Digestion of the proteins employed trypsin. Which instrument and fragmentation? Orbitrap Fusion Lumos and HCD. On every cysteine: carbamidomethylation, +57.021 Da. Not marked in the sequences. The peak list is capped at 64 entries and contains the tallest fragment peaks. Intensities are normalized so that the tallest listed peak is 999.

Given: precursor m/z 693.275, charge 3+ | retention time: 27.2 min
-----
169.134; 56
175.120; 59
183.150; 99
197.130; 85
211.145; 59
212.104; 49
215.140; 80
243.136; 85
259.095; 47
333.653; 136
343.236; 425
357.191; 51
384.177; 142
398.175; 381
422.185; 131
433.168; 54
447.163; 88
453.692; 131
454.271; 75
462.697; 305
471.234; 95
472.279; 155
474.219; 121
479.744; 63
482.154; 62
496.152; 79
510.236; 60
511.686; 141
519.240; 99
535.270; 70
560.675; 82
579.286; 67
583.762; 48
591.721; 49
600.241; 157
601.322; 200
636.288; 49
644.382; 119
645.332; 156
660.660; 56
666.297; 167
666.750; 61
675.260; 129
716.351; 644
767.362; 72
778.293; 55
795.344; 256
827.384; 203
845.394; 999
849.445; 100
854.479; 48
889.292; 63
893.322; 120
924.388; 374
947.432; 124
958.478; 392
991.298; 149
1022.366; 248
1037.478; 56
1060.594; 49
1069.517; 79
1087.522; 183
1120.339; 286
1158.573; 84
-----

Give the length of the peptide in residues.
18 residues long.

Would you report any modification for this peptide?
Yes; phosphorylation on S6 and phosphorylation on S7.

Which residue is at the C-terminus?
Lysine, K.

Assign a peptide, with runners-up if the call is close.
{"AERGGS[Phospho]S[Phospho]GEELEDEEPVK": 0.99}

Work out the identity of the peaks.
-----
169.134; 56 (internal-PV-CO)
175.120; 59 (?)
183.150; 99 (?)
197.130; 85 (internal-PV)
211.145; 59 (?)
212.104; 49 (?)
215.140; 80 (internal-EL-CO)
243.136; 85 (internal-EL)
259.095; 47 (internal-EE)
333.653; 136 (?)
343.236; 425 (y3)
357.191; 51 (b3)
384.177; 142 (?)
398.175; 381 (?)
422.185; 131 (?)
433.168; 54 (?)
447.163; 88 (b9-H3PO4²⁺)
453.692; 131 (?)
454.271; 75 (y4-H2O)
462.697; 305 (?)
471.234; 95 (b5)
472.279; 155 (y4)
474.219; 121 (?)
479.744; 63 (y8²⁺)
482.154; 62 (?)
496.152; 79 (b9²⁺)
510.236; 60 (?)
511.686; 141 (b10-H3PO4²⁺)
519.240; 99 (?)
535.270; 70 (?)
560.675; 82 (b10²⁺)
579.286; 67 (?)
583.762; 48 (?)
591.721; 49 (?)
600.241; 157 (?)
601.322; 200 (y5)
636.288; 49 (?)
644.382; 119 (?)
645.332; 156 (?)
660.660; 56 (?)
666.297; 167 (?)
666.750; 61 (?)
675.260; 129 (?)
716.351; 644 (y6)
767.362; 72 (?)
778.293; 55 (?)
795.344; 256 (?)
827.384; 203 (y7-H2O)
845.394; 999 (y7)
849.445; 100 (?)
854.479; 48 (?)
889.292; 63 (?)
893.322; 120 (b9-H3PO4)
924.388; 374 (?)
947.432; 124 (?)
958.478; 392 (y8)
991.298; 149 (b9)
1022.366; 248 (b10-H3PO4)
1037.478; 56 (?)
1060.594; 49 (?)
1069.517; 79 (y9-H2O)
1087.522; 183 (y9)
1120.339; 286 (b10)
1158.573; 84 (?)
-----

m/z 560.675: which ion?
The signal at m/z 560.675 corresponds to b10²⁺, namely the first 10 residues (AERGGSSGEE), charge 2+.

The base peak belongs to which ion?
That's y7 at m/z 845.394, in other words the last 7 residues (EDEEPVK), charge 1+.